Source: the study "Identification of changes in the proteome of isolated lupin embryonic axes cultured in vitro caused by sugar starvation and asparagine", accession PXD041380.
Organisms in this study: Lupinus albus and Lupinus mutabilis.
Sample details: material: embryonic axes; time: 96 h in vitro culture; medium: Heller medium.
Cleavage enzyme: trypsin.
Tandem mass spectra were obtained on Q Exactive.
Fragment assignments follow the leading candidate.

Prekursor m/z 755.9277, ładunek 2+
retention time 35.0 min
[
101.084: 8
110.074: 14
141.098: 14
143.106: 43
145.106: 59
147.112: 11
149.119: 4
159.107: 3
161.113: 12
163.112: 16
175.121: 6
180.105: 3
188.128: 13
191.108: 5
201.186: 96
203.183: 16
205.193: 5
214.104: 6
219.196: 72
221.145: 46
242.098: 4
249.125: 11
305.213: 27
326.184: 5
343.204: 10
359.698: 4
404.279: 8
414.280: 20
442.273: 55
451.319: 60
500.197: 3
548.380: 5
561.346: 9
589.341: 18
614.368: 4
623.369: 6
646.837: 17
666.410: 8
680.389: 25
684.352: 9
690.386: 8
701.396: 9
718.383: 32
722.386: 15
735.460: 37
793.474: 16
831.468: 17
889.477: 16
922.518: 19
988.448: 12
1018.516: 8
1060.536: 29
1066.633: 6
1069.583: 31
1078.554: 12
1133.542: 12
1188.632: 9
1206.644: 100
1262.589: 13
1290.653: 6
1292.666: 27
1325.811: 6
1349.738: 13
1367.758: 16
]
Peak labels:
y1 451.319
b1 442.273
b3 718.383
y7 1069.583
b7 1060.536
intact tag 305.213
y4 680.389
a1 414.280
y6 922.518
b2 589.341
b4 831.468
y5 793.474
a2 561.346
a3 690.386
y3 623.369
Best candidate: (+304.21)-HFEIGGDK(+304.21)
Reliability: 0.99
Other possibilities: none
Molecular formula: C54[13C]14H107N17[15N]2O19
Mass error: +0.5 ppm
Share of listed intensity explained: 30%
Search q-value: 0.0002
Order taken from the database: G6-D7